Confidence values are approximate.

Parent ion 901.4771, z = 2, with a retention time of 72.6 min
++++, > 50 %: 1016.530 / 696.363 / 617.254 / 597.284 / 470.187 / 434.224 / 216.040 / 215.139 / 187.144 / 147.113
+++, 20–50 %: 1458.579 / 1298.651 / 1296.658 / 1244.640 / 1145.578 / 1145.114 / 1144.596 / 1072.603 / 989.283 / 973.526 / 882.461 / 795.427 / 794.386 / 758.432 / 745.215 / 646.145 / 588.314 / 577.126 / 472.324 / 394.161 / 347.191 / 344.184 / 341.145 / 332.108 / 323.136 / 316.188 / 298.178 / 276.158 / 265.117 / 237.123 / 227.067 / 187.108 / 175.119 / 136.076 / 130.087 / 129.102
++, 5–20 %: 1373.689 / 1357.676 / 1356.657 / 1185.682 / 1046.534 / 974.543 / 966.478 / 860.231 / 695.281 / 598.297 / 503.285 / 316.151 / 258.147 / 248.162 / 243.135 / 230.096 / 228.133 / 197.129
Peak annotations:
  147.113 y1
  758.432 y7
  973.526 y9
  1072.603 y10
  1185.682 y11
  795.427 y14^2
  341.145 b3
  470.187 b4
  617.254 b5
  129.102 y1-18
  130.087 y1-17
  258.147 y2-17
  323.136 b3-18
  298.178 internal-TTL-18
  316.188 internal-TTL
Possible identities:
1. [-17.0265]-QTQEFIVNTPTTLAQK (prob. 90%)
Modified residues: cyclisation to pyroglutamate on the N-terminus
Molecular formula: C80H128N20O27
Error: +7.7 ppm
Matched intensity: 25%
Bonds covered: 8 of 15
Precursor neutral mass: 1800.940 Da
Order not fixed by the main ion series: Q1-T2, N8-T9, P10-Q15

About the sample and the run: Protein digestion was performed with trypsin. MS instrument: Q Exactive HF-X | fragmentation: HCD.